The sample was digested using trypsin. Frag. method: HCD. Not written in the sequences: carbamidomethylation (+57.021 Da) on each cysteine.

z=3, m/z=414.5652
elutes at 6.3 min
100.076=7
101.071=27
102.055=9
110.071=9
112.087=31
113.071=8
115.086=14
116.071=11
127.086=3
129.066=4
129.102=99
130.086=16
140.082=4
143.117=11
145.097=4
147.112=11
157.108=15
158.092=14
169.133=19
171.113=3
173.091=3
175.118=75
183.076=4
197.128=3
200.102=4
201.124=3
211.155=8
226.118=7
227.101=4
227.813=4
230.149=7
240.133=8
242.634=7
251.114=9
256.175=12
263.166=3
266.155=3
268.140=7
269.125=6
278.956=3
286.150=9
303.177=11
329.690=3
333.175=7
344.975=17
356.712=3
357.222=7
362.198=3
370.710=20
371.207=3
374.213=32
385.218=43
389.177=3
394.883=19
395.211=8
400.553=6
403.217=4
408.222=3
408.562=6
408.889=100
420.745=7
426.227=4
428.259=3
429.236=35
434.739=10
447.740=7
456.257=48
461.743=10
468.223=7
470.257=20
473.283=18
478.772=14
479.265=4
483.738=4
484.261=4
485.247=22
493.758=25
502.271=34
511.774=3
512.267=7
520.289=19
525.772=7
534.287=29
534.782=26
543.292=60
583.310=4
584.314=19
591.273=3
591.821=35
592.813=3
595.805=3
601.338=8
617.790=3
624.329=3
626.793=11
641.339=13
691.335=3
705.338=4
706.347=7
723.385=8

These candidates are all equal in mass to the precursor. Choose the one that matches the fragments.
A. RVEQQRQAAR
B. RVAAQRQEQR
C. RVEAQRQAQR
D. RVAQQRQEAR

Answer: C
Number of matched b and y ions: 8 for A, 7 for B, 16 for C and 5 for D.

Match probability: 0.99
Labelled peaks:
precursor-NH3 3+: 408.889
y1: 175.118
y9 2+: 543.292
b4: 456.257
b3: 385.218
y7 2+: 429.236
y4: 502.271
y3: 374.213
imm(R-NH3): 112.087
b9 2+: 534.287
imm(Q): 101.071
y9-NH3 2+: 534.782
y8 2+: 493.758
y4-NH3: 485.247
b6 2+: 370.710
b8 2+: 470.257
b5: 584.314
y1-H2O: 157.108
y1-NH3: 158.092
y5-NH3: 641.339
b2: 256.175
y2: 303.177
b8-NH3 2+: 461.743
b7 2+: 434.739
imm(E): 102.055
y2-NH3: 286.150
b6-NH3: 723.385
a3: 357.222
b9-NH3 2+: 525.772
precursor-H2O 3+: 408.562
y4-H2O: 484.261
AQ internal: 200.102
b7-NH3 2+: 426.227
y5 2+: 329.690
a4: 428.259
b6-NH3 2+: 362.198